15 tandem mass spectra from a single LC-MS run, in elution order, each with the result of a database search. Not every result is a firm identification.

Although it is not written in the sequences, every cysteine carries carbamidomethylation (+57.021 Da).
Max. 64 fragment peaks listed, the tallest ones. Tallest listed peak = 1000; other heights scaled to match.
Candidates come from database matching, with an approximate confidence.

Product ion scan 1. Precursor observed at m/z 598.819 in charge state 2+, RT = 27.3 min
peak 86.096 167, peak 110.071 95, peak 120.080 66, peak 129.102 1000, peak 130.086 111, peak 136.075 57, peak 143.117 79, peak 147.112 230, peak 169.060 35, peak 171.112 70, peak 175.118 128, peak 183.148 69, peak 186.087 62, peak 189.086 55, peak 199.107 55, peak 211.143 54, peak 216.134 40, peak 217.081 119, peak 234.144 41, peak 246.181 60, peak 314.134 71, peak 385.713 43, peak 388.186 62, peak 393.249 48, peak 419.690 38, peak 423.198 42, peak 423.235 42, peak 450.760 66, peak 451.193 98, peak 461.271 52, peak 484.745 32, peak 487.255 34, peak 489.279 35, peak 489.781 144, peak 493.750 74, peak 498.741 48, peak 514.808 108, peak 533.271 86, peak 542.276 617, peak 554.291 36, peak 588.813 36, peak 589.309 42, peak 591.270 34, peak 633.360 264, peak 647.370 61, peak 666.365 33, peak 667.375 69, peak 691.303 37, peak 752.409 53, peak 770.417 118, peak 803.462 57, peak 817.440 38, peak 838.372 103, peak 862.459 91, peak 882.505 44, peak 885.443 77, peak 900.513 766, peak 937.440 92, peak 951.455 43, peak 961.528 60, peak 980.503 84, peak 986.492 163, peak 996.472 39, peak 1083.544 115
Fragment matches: 147.112 [y1 +K] | 246.181 [y2 +V] | 393.249 [y3 +F] | 633.360 [y5 +PE(+14.02)] | 770.417 [y6 +H] | 385.713 [y6(2+)] | 885.443 [y7 +D] | 986.492 [y8 +T] | 493.750 [y8(2+)] | 1083.544 [y9 +P] | 542.276 [y9(2+)] | 211.143 [b2 +IP] | 951.455 [b8] | 129.102 [y1-H2O] | 130.086 [y1-NH3] | 752.409 [y6-H2O] | 484.745 [y8-H2O(2+)] | 533.271 [y9-H2O(2+)] | 183.148 [a2] | 314.134 [internal PTD] | 388.186 [internal PE(+14.02)F] | 451.193 [internal PTDH] | 487.255 [internal PE(+14.02)FV] | 691.303 [internal PTDHPE(+14.02)] | 86.096 [immonium L/I] | 110.071 [immonium H] | 120.080 [immonium F]
Rank 1: IPTDHPE(+14.02)FVK
Confidence: 90%
Protein's organism: Prevotella intermedia | Residues whose order the peaks leave open: P6-E7

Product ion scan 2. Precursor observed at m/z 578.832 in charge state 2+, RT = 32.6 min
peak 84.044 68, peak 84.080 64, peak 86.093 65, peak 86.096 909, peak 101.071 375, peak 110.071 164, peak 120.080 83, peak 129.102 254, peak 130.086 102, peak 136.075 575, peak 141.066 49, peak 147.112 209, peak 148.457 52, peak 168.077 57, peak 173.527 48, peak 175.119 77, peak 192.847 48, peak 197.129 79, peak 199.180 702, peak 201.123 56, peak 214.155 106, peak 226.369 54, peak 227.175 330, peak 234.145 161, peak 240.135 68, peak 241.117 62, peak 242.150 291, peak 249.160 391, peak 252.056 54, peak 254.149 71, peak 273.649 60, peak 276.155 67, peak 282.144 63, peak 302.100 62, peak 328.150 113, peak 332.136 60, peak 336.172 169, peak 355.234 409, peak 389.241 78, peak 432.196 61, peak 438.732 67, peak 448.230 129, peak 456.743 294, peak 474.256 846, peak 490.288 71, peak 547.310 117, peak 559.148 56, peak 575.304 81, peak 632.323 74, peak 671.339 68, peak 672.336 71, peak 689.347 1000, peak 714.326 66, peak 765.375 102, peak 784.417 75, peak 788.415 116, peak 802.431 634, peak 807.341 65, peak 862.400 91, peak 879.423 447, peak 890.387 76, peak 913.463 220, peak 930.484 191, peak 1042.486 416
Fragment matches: 147.112 [y1 +K] | 234.145 [y2 +S] | 474.256 [y4 +PE(+14.02)] | 575.304 [y5 +T] | 632.323 [y6 +G] | 689.347 [y7 +G] | 802.431 [y8 +L] | 930.484 [y9 +Q] | 227.175 [b2 +IL] | 355.234 [b3 +Q] | 129.102 [y1-H2O] | 130.086 [y1-NH3] | 671.339 [y7-H2O] | 336.172 [y7-H2O(2+)] | 784.417 [y8-H2O] | 913.463 [y9-NH3] | 456.743 [y9-H2O(2+)] | 199.180 [a2] | 214.155 [internal LQ-CO] | 241.117 [internal PE(+14.02)] | 242.150 [internal LQ] | 328.150 [internal PE(+14.02)S] | 84.044 [immonium Q-NH3] | 84.080 [immonium K-NH3] | 86.096 [immonium L/I] | 101.071 [immonium Q]
Rank 1: ILQLGGTPE(+14.02)SK
Confidence: 90%
Residues whose order the peaks leave open: P8-E9

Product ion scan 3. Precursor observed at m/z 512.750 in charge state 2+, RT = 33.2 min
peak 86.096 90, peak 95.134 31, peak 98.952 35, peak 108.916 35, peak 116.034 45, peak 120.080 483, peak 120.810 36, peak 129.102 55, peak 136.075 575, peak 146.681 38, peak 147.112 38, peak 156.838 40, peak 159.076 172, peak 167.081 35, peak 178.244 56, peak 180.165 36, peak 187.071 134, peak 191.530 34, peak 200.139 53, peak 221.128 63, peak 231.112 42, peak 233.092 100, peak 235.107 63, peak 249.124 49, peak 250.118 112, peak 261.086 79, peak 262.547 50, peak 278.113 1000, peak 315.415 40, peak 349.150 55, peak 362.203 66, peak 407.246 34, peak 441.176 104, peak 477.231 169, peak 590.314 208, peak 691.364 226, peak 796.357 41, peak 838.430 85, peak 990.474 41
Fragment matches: 147.112 [y1 +K] | 362.203 [y4 +GSA] | 477.231 [y5 +N(+0.98)] | 590.314 [y6 +L] | 691.364 [y7 +T] | 838.430 [y8 +F] | 187.071 [b2 +DA] | 129.102 [y1-H2O] | 200.139 [y2-H2O] | 159.076 [a2] | 86.096 [immonium L/I] | 120.080 [immonium F]
Rank 1: DAFTLN(+0.98)GSAK
Confidence: 99%
Residues whose order the peaks leave open: D1-A2, G7-A9

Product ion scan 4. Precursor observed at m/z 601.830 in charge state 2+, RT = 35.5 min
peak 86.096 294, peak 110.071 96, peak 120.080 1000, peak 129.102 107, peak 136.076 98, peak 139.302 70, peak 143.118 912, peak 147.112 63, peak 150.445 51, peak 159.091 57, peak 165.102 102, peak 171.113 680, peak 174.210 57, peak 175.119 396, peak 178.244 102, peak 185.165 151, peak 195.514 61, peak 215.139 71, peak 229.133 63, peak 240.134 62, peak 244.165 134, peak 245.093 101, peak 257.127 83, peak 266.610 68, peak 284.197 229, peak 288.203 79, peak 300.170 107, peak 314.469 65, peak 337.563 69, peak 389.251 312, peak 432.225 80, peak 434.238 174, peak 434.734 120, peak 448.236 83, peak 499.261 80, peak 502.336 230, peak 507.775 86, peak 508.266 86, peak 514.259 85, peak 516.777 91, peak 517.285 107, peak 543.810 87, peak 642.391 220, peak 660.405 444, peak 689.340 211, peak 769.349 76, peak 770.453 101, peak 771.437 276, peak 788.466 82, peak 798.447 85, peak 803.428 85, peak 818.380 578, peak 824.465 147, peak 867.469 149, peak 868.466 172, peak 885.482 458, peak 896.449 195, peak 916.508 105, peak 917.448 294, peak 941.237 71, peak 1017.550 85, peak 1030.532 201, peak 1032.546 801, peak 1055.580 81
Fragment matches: 175.119 [y1 +R] | 288.203 [y2 +I] | 389.251 [y3 +T] | 502.336 [y4 +I] | 660.405 [y6 +GT] | 788.466 [y7 +Q] | 885.482 [y8 +N(-17.03)] | 1032.546 [y9 +F] | 516.777 [y9(2+)] | 171.113 [b2 +AV] | 642.391 [y6-H2O] | 770.453 [y7-H2O] | 771.437 [y7-NH3] | 867.469 [y8-H2O] | 434.238 [y8-H2O(2+)] | 434.734 [y8-NH3(2+)] | 507.775 [y9-H2O(2+)] | 508.266 [y9-NH3(2+)] | 300.170 [b3-H2O] | 143.118 [a2] | 215.139 [internal TI] | 245.093 [internal FN(-17.03)] | 86.096 [immonium L/I] | 120.080 [immonium F]
Rank 1: AVFN(-17.03)QGTITIR
Confidence: 70%

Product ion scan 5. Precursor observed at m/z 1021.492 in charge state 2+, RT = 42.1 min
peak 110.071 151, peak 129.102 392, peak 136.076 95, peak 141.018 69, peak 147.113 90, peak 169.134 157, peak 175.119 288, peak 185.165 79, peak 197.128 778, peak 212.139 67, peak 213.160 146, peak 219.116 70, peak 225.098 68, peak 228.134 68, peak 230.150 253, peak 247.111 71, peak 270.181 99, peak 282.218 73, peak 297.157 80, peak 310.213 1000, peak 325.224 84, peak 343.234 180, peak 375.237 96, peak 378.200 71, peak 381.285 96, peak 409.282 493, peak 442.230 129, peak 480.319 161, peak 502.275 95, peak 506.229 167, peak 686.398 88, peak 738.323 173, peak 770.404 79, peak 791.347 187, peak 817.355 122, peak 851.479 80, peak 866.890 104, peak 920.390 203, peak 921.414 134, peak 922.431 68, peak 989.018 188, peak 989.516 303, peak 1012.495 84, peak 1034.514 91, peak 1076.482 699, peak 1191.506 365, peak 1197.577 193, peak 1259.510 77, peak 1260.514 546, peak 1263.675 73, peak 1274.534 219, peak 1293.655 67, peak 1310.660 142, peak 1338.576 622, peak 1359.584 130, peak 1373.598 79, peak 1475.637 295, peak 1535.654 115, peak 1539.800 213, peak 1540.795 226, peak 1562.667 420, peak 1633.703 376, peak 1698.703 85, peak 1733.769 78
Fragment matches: 175.119 [y1 +R] | 502.275 [y4 +VNN] | 791.347 [y6 +CE] | 920.390 [y7 +E] | 1076.482 [y9 +GV] | 1191.506 [y10 +D] | 1338.576 [y11 +F] | 1475.637 [y12 +H] | 738.323 [y12(2+)] | 1562.667 [y13 +S] | 1633.703 [y14 +A] | 817.355 [y14(2+)] | 866.890 [y15(2+) +V] | 197.128 [b2 +(+26.02)-VA] | 310.213 [b3 +L] | 409.282 [b4 +V] | 480.319 [b5 +A] | 851.479 [b8 +SHF] | 686.398 [b7-H2O] | 169.134 [a2] | 282.218 [a3] | 381.285 [a4] | 1012.495 [precursor-H2O(2+)] | 185.165 [internal LV-CO] | 213.160 [internal LV] | 225.098 [internal SH] | 110.071 [immonium H]
Rank 1: (+26.02)-VALVASHFDGVECEVNNR
Confidence: 85%
Residues whose order the peaks leave open: V1-A2, G10-V11, C13-E14, V15-N17

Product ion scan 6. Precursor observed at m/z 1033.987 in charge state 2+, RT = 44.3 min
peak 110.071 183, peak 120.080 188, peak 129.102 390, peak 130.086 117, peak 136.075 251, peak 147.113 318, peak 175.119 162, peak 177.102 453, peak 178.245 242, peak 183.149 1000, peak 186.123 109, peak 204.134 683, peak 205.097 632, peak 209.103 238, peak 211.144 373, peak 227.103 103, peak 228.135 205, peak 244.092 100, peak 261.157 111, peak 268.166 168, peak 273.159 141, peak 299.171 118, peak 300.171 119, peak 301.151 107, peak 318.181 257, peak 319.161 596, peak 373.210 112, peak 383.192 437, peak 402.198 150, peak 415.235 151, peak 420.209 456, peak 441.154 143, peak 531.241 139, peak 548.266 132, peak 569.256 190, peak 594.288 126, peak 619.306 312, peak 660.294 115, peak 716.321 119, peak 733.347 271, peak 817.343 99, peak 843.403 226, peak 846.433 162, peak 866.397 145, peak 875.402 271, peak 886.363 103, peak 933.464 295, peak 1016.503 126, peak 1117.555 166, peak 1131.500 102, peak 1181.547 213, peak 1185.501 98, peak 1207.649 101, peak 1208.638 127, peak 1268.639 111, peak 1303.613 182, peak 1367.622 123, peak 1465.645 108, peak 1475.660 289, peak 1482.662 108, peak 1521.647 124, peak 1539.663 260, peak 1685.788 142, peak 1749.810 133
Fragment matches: 147.113 [y1 +K] | 204.134 [y2 +G] | 319.161 [y3 +N(+0.98)] | 420.209 [y4 +T] | 548.266 [y5 +Q] | 619.306 [y6 +A] | 733.347 [y7 +N] | 846.433 [y8 +L] | 933.464 [y9 +S] | 1181.547 [y11 +TM(+15.99)] | 1367.622 [y13 +GE] | 1539.663 [y15 +GD] | 1749.810 [y17 +PI] | 875.402 [y17(2+)] | 205.097 [b2 +GF] | 318.181 [b3 +L] | 415.235 [b4 +P] | 129.102 [y1-H2O] | 130.086 [y1-NH3] | 186.123 [y2-H2O] | 301.151 [y3-H2O] | 402.198 [y4-H2O] | 531.241 [y5-NH3] | 716.321 [y7-NH3] | 1016.503 [y10-CH4SO] | 1117.555 [y11-CH4SO] | 1303.613 [y13-CH4SO] | 1475.660 [y15-CH4SO] | 1521.647 [y15-H2O] | 1685.788 [y17-CH4SO] | 843.403 [y17-CH4SO(2+)] | 866.397 [y17-H2O(2+)] | 300.171 [b3-H2O] | 177.102 [a2] | 183.149 [internal LP-CO] | 211.144 [internal LP] | 228.135 [internal LN] | 268.166 [internal PIG] | 299.171 [internal LNA] | 383.192 [internal PIGD] | 569.256 [internal PIGDGE] | 120.080 [immonium F]
Rank 1: GFLPIGDGETM(+15.99)SLNAQTN(+0.98)GK
Confidence: 99%
Residues whose order the peaks leave open: G1-F2, G6-D7, G8-E9, T10-M11

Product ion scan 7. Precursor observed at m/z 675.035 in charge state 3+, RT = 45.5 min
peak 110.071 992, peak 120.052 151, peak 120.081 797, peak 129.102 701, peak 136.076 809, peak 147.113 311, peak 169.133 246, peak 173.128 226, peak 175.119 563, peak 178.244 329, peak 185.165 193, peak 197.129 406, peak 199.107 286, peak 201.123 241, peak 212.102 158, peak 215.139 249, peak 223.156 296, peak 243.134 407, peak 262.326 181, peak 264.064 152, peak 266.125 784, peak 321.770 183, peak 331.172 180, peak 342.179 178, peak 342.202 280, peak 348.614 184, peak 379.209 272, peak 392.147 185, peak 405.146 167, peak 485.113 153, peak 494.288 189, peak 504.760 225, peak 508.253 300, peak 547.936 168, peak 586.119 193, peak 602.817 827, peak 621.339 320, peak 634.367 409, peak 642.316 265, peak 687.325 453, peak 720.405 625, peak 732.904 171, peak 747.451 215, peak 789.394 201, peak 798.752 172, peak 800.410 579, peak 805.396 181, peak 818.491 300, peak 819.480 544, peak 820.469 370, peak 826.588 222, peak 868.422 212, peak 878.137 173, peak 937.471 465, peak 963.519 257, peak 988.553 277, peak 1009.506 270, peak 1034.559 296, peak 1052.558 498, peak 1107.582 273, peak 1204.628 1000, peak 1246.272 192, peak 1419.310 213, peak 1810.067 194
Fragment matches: 175.119 [y1 +R] | 687.325 [y4 +W(+15.99)YF] | 800.410 [y5 +I] | 937.471 [y6 +H] | 504.760 [y7(2+) +A] | 1107.582 [y8 +V] | 1204.628 [y9 +P] | 602.817 [y9(2+)] | 266.125 [b3 +AGH] | 379.209 [b4 +I] | 508.253 [b5 +E] | 621.339 [b6 +L] | 720.405 [b7 +V] | 819.480 [b8 +V] | 169.133 [internal VP-CO] | 197.129 [internal VP] | 215.139 [internal IE-CO] | 243.134 [internal IE] | 342.202 [internal ELV] | 110.071 [immonium H] | 120.081 [immonium F] | 136.076 [immonium Y]
Rank 1: AGHIELVVPVAHIW(+15.99)YFR
Confidence: 70%

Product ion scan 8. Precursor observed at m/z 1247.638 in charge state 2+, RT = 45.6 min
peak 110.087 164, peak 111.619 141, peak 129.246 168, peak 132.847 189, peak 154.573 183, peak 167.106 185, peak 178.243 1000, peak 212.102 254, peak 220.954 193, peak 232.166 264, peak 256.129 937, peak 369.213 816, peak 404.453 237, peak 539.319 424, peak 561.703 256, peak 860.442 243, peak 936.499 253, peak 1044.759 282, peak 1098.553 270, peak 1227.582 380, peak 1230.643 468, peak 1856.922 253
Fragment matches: 860.442 [y8] | 1098.553 [y10 +HT] | 256.129 [b2 +(+26.02)-TQ] | 369.213 [b3 +L] | 539.319 [b5 +LG]
Rank 1: (+26.02)-TQLLGVSAETLQEHTAVSEEVAR
Confidence: 35%

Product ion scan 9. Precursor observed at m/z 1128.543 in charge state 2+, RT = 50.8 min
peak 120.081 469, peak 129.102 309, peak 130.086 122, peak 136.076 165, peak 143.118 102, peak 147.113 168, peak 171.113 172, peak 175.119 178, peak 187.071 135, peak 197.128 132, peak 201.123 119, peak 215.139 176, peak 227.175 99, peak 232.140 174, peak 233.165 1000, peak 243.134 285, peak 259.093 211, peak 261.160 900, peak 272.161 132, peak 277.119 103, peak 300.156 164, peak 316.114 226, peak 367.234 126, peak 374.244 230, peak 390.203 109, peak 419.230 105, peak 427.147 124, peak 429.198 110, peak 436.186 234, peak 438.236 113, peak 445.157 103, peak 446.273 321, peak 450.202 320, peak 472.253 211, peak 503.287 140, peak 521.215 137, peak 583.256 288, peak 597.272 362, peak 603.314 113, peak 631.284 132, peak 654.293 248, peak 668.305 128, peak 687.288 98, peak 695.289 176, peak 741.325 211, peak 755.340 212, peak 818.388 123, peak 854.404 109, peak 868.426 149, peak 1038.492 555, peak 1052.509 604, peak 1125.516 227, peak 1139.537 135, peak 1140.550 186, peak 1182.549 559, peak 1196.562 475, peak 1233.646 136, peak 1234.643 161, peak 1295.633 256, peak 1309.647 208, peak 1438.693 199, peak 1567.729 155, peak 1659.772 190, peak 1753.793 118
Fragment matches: 147.113 [y1 +K] | 450.202 [y3 +CE(+14.02)] | 597.272 [y4 +F] | 668.305 [y5 +A] | 755.340 [y6 +S] | 868.426 [y7 +L] | 1052.509 [y9 +PS] | 1139.537 [y10 +S] | 1196.562 [y11 +G] | 1309.647 [y12 +I] | 1438.693 [y13 +E] | 1567.729 [y14 +E] | 1753.793 [y16 +GE] | 261.160 [b2 +FI] | 374.244 [b3 +L] | 503.287 [b4 +E] | 818.388 [b7 +GEE] | 129.102 [y1-H2O] | 130.086 [y1-NH3] | 272.161 [y2-H2O] | 233.165 [a2] | 143.118 [internal IG-CO] | 171.113 [internal IG] | 187.071 [internal EG] | 201.123 [internal SL] | 215.139 [internal LE-CO] | 227.175 [internal IL] | 243.134 [internal LE] | 259.093 [internal EE] | 300.156 [internal LEG] | 316.114 [internal EGE] | 419.230 [internal LSAF] | 429.198 [internal LEGE] | 445.157 [internal EGEE] | 603.314 [internal PSLSAF] | 120.081 [immonium F] | 1140.550 [y10+i]
Rank 1: FILEGEEEIGSPSLSAFCE(+14.02)K
Confidence: 85%
Residues whose order the peaks leave open: F1-I2, G5-E6, P12-S13, C18-E19

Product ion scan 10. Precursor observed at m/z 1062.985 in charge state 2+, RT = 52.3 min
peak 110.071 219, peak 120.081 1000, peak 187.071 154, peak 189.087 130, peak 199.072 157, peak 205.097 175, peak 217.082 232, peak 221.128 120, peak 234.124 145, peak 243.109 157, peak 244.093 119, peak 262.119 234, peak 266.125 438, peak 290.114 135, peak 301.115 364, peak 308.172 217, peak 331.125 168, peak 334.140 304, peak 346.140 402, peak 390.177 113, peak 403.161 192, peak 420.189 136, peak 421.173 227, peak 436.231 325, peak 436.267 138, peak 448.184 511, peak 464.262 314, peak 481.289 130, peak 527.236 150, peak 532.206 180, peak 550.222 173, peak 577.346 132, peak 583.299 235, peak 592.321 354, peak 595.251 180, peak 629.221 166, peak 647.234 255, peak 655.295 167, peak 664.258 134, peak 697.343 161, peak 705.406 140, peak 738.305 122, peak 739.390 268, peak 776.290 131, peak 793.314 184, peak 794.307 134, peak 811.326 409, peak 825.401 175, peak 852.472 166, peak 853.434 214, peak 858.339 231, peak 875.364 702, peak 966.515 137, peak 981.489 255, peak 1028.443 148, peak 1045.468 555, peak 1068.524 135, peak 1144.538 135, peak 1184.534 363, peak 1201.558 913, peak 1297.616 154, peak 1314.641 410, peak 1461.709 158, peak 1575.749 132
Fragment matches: 738.305 [y6] | 875.364 [y7 +H] | 1045.468 [y9 +GI] | 1144.538 [y10 +V] | 1201.558 [y11 +G] | 1314.641 [y12 +I] | 1461.709 [y13 +F] | 1575.749 [y14 +N] | 217.082 [b2 +DT] | 421.173 [b4 +FG] | 664.258 [b6 +EN] | 811.326 [b7 +F] | 331.125 [y3-H2O] | 858.339 [y7-NH3] | 1028.443 [y9-NH3] | 1184.534 [y11-NH3] | 1297.616 [y12-NH3] | 199.072 [b2-H2O] | 346.140 [b3-H2O] | 403.161 [b4-H2O] | 532.206 [b5-H2O] | 647.234 [b6-NH3] | 793.314 [b7-H2O] | 794.307 [b7-NH3] | 189.087 [a2] | 187.071 [internal GE] | 205.097 [internal FG] | 234.124 [internal NF-CO] | 243.109 [internal NQ] | 244.093 [internal EN] | 262.119 [internal NF] | 266.125 [internal HQ] | 301.115 [internal GEN] | 308.172 [internal GIH] | 334.140 [internal FGE] | 390.177 [internal QFN] | 436.231 [internal GIHQ] | 448.184 [internal FGEN] | 527.236 [internal HQFN] | 110.071 [immonium H] | 120.081 [immonium F]
Rank 1: DTFGENFIGVGIHQFNQSD
Confidence: 98%
Residues whose order the peaks leave open: D1-T2, F3-G4, G11-I12, Q14-D19

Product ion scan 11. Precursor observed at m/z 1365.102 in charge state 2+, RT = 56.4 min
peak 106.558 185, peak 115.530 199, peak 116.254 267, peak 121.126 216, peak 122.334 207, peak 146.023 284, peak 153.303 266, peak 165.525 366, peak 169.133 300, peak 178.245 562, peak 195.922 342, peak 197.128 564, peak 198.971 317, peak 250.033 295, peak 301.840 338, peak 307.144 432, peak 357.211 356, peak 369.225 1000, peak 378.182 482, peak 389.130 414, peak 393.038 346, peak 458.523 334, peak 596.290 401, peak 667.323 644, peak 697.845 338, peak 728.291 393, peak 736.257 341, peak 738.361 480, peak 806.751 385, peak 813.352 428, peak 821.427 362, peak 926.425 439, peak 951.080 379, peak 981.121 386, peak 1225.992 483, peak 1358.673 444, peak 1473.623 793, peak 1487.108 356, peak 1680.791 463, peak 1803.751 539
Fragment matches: 307.144 [y2 +CK] | 378.182 [y3 +A] | 596.290 [y5 +FA] | 667.323 [y6 +A] | 738.361 [y7 +A] | 1473.623 [y13] | 1803.751 [y17] | 389.130 [b4] | 813.352 [b8] | 926.425 [b9 +I] | 728.291 [y13-H2O(2+)] | 357.211 [internal IAAT] | 736.257 [internal PTDCFD]
Rank 1: N(+0.98)GESPMPVIAATSPTDCFDAAFAACK
Confidence: 85%
Residues whose order the peaks leave open: N1-S4, P5-V8, A10-S13, P14-D19, F22-A23, C25-K26

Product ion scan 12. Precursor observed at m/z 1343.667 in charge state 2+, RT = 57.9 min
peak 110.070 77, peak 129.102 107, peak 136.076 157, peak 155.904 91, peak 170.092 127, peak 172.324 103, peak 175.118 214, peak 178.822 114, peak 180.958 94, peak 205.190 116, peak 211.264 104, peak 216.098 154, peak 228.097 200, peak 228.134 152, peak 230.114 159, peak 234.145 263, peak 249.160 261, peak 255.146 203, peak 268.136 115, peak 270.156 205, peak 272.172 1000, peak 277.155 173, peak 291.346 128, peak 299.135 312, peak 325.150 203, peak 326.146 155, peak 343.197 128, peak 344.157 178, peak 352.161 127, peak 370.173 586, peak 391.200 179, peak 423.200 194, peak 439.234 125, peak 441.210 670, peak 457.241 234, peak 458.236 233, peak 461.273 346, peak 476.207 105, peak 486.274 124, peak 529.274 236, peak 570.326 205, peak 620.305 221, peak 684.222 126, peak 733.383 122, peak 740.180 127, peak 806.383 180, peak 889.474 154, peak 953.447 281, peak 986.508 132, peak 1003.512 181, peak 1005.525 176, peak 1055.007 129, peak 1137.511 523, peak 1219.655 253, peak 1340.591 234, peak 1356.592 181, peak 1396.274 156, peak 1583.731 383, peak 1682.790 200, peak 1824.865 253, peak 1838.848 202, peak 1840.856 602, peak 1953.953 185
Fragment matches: 175.118 [y1 +R] | 272.172 [y2 +P] | 458.236 [y4 +GE] | 529.274 [y5 +A] | 806.383 [y8 +GGY] | 953.447 [y9 +F] | 1356.592 [y12 +SNW(+15.99)] | 1583.731 [y14 +NL] | 1682.790 [y15 +V] | 1840.856 [y17 +GT] | 1953.953 [y18 +L] | 277.155 [b2 +YI] | 391.200 [b3 +N] | 620.305 [b5 +TQ] | 733.383 [b6 +L] | 255.146 [y2-NH3] | 441.210 [y4-NH3] | 1137.511 [y10-H2O] | 249.160 [a2] | 216.098 [internal NT] | 228.134 [internal IN] | 230.114 [internal TQ] | 326.146 [internal NTQ-H2O] | 343.197 [internal TQL] | 344.157 [internal NTQ] | 457.241 [internal INTQ] | 136.076 [immonium Y]
Rank 1: YINTQLLGTVNLSNW(+15.99)FGGYAGEPR
Confidence: 70%

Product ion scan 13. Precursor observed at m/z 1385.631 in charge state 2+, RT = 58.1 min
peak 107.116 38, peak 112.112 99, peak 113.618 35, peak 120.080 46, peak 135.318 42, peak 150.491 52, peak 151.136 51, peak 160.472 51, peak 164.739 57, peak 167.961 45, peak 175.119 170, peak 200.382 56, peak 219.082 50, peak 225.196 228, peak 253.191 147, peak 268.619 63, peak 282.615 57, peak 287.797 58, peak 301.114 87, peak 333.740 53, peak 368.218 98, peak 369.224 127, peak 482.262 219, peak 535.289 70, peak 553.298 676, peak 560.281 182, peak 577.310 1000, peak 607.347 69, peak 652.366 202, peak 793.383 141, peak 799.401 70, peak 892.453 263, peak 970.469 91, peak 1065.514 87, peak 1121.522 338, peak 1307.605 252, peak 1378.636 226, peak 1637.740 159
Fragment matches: 175.119 [y1 +R] | 577.310 [y5] | 793.383 [y7 +SE] | 892.453 [y8 +V] | 1121.522 [y11 +GGD] | 1307.605 [y12 +W] | 1378.636 [y13 +A] | 1637.740 [y15 +CV] | 253.191 [b2 +(+26.02)-II] | 368.218 [b3 +D] | 482.262 [b4 +N] | 553.298 [b5 +A] | 652.366 [b6 +V] | 799.401 [b7 +M(+15.99)] | 970.469 [b9 +NG] | 560.281 [y5-NH3] | 535.289 [b5-H2O] | 112.112 [a1] | 225.196 [a2] | 301.114 [internal DNA] | 120.080 [immonium F]
Rank 1: (+26.02)-IIDNAVM(+15.99)NGYCVAWGGDVSEPGFTR
Confidence: 90%
Residues whose order the peaks leave open: I1-I2, N8-G9, C11-V12, G15-D17, S19-E20, P21-T24

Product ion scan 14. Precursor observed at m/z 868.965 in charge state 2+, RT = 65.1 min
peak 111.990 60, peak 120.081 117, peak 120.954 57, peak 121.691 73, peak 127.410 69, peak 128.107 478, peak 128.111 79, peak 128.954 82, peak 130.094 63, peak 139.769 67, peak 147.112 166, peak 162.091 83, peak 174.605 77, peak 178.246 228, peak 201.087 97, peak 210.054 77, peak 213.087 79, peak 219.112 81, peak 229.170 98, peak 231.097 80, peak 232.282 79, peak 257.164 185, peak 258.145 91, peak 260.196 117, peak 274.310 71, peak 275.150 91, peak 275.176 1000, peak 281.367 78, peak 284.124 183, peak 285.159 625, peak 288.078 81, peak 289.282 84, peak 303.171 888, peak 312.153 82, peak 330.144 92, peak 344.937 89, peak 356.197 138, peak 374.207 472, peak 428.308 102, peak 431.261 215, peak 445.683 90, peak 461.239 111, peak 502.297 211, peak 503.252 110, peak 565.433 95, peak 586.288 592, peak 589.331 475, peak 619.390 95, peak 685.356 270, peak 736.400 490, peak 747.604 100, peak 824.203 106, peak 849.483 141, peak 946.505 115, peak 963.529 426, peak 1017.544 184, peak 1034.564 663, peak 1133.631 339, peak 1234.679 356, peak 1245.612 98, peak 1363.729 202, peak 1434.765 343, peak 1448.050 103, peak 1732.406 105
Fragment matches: 147.112 [y1 +K] | 260.196 [y2 +I] | 431.261 [y4 +NG] | 502.297 [y5 +A] | 589.331 [y6 +S] | 736.400 [y7 +F] | 849.483 [y8 +I] | 963.529 [y9 +N] | 1034.564 [y10 +A] | 1133.631 [y11 +V] | 1234.679 [y12 +T] | 1363.729 [y13 +E] | 1434.765 [y14 +A] | 303.171 [b2 +(+42.01)-LF] | 374.207 [b3 +A] | 503.252 [b4 +E] | 946.505 [y9-NH3] | 1017.544 [y10-NH3] | 285.159 [b2-H2O] | 356.197 [b3-H2O] | 586.288 [b5-H2O] | 685.356 [b6-H2O] | 128.107 [a1] | 275.176 [a2] | 201.087 [internal AE] | 213.087 [internal ET-H2O] | 219.112 [internal FA] | 231.097 [internal ET] | 330.144 [internal SANG] | 120.081 [immonium F]
Rank 1: (+42.01)-LFAETVANIFSANGIK
Confidence: 70%

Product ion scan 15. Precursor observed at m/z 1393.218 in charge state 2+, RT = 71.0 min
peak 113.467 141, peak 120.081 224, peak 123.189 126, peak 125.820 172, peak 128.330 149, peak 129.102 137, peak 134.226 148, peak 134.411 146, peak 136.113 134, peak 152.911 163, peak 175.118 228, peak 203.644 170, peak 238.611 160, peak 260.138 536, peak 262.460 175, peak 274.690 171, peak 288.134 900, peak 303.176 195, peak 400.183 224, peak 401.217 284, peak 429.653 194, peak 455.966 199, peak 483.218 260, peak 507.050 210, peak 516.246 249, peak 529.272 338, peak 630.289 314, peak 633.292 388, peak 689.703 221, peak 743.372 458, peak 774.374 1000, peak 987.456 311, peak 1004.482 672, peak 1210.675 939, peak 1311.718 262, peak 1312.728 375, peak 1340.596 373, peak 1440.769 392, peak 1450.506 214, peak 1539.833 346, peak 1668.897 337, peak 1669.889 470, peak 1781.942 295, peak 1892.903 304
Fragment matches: 175.118 [y1 +R] | 303.176 [y3 +GA] | 529.272 [y5 +PE] | 774.374 [y8 +GST] | 1210.675 [y12] | 1311.718 [y13 +T] | 1440.769 [y14 +E] | 1539.833 [y15 +V] | 288.134 [b2 +(+26.02)-NF] | 401.217 [b3 +L] | 516.246 [b4 +D] | 630.289 [b5 +N] | 743.372 [b6 +L] | 1004.482 [b8 +NF] | 987.456 [b8-NH3] | 260.138 [a2] | 120.081 [immonium F] | 1312.728 [y13+i]
Rank 1: (+26.02)-NFLDNLNFIEVETPILIGSTPEGAR
Confidence: 85%
Protein's organism: Prevotella intermedia | Residues whose order the peaks leave open: N1-F2, N7-F8, I9-E10, P14-I17, G18-T20, P21-E22, G23-A24

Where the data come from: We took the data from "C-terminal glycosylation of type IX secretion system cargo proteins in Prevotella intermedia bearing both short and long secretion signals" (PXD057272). The material is from Prevotella intermedia ATCC 25611 = DSM 20706. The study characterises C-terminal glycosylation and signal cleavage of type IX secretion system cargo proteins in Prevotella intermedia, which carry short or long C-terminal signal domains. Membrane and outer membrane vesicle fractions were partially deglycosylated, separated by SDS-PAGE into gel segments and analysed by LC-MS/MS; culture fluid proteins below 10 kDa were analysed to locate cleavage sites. Digest: trypsin. Instrument = Orbitrap Fusion Lumos.